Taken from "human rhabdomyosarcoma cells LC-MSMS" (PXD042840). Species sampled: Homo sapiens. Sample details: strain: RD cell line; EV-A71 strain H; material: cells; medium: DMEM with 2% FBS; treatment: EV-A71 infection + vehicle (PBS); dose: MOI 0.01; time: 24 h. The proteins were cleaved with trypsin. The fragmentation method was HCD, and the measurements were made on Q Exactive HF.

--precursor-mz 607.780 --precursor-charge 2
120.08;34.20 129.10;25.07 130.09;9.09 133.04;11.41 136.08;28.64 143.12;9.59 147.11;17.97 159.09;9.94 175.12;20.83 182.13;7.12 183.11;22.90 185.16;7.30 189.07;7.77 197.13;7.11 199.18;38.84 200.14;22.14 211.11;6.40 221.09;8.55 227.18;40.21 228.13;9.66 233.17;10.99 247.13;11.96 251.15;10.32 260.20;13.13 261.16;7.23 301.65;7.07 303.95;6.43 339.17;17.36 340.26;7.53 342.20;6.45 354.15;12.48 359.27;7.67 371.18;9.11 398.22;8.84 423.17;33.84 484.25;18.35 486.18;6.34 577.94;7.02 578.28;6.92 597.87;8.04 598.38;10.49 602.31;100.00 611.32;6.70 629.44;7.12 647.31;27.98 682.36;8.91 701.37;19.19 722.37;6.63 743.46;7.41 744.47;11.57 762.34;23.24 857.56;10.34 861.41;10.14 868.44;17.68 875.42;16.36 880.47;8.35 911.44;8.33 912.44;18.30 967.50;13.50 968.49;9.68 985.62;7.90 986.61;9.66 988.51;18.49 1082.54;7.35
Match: C[Pyro-carbamidomethyl]PIC[Carbamidomethyl]VPC[Carbamidomethyl]GLR, probability 40%; alternatively other, probability 60%
Neutral mass: 1213.545 Da
Marked peaks: 175.12 (y1), 602.31 (y5), 701.37 (y6), 861.41 (y7), 354.15 (b3), 133.04 (Imm-C(cam))